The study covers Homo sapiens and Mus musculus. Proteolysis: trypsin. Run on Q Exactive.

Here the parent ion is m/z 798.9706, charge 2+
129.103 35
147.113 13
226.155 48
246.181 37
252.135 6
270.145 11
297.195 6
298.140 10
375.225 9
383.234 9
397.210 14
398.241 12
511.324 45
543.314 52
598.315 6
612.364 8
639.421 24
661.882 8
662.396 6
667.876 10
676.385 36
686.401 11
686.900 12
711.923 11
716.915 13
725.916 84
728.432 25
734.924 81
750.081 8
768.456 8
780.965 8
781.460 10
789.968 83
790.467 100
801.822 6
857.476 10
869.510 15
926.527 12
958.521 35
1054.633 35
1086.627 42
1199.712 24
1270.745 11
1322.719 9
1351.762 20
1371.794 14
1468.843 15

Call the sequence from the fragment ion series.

The precursor at m/z 798.9706 with charge 2+ has a neutral mass of 1595.927 Da.

y series | from C-terminus | start H2O + H+ (19.018):
y1 147.113: +128.095 = K
y2 246.181: +99.068 = V
y3 375.225: +129.044 = E
y5 543.314: +168.089 = a gap (could be A + P, in either order)
y7 728.432: +185.118 = a gap (could be G + K, in either order)
y8 857.476: +129.044 = E
y9 958.521: +101.045 = T
y10 1086.627: +128.106 = K
y11 1199.712: +113.085 = L/I
y12 1270.745: +71.033 = A
y13 1371.794: +101.049 = T
y14 1468.843: +97.049 = P
Step from the final y ion to the whole peptide (MH+): 128.09 = K

Stepping through the b ions from the N-terminus, beginning from a proton (1.007):
b2 226.155: +225.148 = a gap (could be K + P, in either order)
b4 398.241: +172.086 = a gap (could be A + T, in either order)
b5 511.324: +113.083 = L/I
b6 639.421: +128.097 = K
b8 869.510: +230.089 = a gap (could be E + T, or M + V, in either order)
b9 926.527: +57.017 = G
b10 1054.633: +128.106 = K
b 1351.762: +297.129 = residues not identified by this step
Last b -> MH+ - H2O (whole peptide): 227.16 = a gap (could be K + V, in either order)

So far the sequence reads KPTALKTEGK<gap 168.089>EVK, with masses in place of the unread parts. Each L may be isoleucine.

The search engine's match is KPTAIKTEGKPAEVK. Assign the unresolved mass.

Gap 168.089 -> PA (168.090)
Calculated mass 1595.925 Da; observed 1595.927 Da.

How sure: 99%
Peak assignments: [(790.467, "prec-NH3++"), (725.916, "b14++"), (789.968, "prec-H2O++"), (734.924, "y14++"), (543.314, "y5"), (226.155, "b2"), (511.324, "b5"), (1086.627, "y10"), (246.181, "y2"), (676.385, "b13++"), (958.521, "y9"), (129.103, "y1-H2O"), (1054.633, "b10"), (728.432, "y7"), (639.421, "b6"), (1199.712, "y11"), (1351.762, "b13"), (1468.843, "y14"), (869.510, "b8"), (1371.794, "y13"), (397.210, "PAEV internal"), (147.113, "y1"), (716.915, "b14-H2O++"), (398.241, "b4"), (926.527, "b9"), (686.900, "y13++ M+1"), (686.401, "y13++"), (270.145, "PTA internal"), (1270.745, "y12"), (298.140, "PAE internal"), (667.876, "b13-NH3++"), (857.476, "y8"), (375.225, "y3"), (252.135, "PTA-H2O internal"), (297.195, "KPA internal")]